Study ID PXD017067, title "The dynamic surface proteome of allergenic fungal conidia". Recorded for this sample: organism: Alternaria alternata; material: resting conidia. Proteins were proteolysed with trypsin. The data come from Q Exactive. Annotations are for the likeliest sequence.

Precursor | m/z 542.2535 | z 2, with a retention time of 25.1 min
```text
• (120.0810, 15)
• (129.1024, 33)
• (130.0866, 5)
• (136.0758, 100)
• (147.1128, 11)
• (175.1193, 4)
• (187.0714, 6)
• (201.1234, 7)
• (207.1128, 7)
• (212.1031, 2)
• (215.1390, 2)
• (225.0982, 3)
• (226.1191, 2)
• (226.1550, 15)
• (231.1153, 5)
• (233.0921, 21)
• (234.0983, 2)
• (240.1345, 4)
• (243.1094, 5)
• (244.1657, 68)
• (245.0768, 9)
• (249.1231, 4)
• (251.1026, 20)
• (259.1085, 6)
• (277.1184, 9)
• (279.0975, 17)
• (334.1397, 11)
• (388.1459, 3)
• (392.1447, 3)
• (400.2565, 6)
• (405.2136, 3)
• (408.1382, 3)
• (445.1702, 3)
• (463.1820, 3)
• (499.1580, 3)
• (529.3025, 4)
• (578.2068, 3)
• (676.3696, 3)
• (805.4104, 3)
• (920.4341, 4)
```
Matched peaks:
  147.1128 y(1)
  244.1657 y(2)
  400.2565 y(4)
  529.3025 y(5)
  676.3696 y(6)
  805.4104 y(7)
  920.4341 y(8)
  279.0975 b(2)
  408.1382 b(3)
  129.1024 y(1)-18
  130.0866 y(1)-17
  226.1550 y(2)-18
  251.1026 a(2)
  187.0714 internal EG
  245.0768 internal DE
  249.1231 internal EF-28
  259.1085 internal EF-18
  277.1184 internal EF
  334.1397 internal FEG
  392.1447 internal DEF
  463.1820 internal EFEG
  120.0810 Imm-F
  136.0758 Imm-Y
Rank 1: YDEFEGVPK, 99%
Modifications: none | Formula: C50H70N10O17 | Calculated monoisotopic mass: 1082.4920 Da | Matched intensity: 82% | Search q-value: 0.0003 | Residues whose order the peaks leave open: G6-V7